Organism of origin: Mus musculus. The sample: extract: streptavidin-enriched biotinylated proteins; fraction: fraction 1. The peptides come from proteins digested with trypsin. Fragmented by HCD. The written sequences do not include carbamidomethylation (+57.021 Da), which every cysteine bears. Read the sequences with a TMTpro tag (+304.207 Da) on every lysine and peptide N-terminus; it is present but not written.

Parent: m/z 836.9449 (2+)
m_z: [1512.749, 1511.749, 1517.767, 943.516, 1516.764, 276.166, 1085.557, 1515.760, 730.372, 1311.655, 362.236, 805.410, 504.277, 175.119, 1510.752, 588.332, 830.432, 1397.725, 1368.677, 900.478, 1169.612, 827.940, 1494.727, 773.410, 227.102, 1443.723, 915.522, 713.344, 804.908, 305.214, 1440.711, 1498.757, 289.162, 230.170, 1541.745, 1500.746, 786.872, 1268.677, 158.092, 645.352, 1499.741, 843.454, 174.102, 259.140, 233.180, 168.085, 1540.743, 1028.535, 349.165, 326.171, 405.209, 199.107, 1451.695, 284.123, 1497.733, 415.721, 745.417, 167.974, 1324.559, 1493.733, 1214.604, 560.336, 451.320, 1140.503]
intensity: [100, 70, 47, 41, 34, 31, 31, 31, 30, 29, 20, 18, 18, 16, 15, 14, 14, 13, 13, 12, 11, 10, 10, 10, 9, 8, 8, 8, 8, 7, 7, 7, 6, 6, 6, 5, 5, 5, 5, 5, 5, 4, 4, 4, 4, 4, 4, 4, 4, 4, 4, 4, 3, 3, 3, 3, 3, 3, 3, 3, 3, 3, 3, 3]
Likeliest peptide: GPEGQGLPEVETR
ID confidence: secure, 99%
PTMs: only the fixed ones; Explained intensity: 47%; Backbone bonds with an ion: 11 of 12; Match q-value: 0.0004; Protein match: Coiled-coil domain-containing protein 93 (Ccdc93, Q7TQK5); Neutral mass: 1671.875 Da; Order not shown by the fragments: P8-E9
Annotation: 158.092 -> y1-NH3; 175.119 -> y1; 199.107 -> PE-CO internal; 227.102 -> PE internal; 259.140 -> y2-NH3; 276.166 -> y2; 284.123 -> PEG internal; 305.214 -> cleaved tag; 326.171 -> PEV internal; 362.236 -> b1; 405.209 -> y3; 504.277 -> y4; 560.336 -> a3; 588.332 -> b3; 645.352 -> b4; 713.344 -> y6-NH3; 730.372 -> y6; 745.417 -> a5; 773.410 -> b5; 827.940 -> prec-H2O^2; 830.432 -> b6; 843.454 -> y7; 900.478 -> y8; 915.522 -> a7; 943.516 -> b7; 1028.535 -> y9; 1085.557 -> y10; 1169.612 -> b9; 1214.604 -> y11; 1268.677 -> b10; 1311.655 -> y12; 1397.725 -> b11; 1498.757 -> b12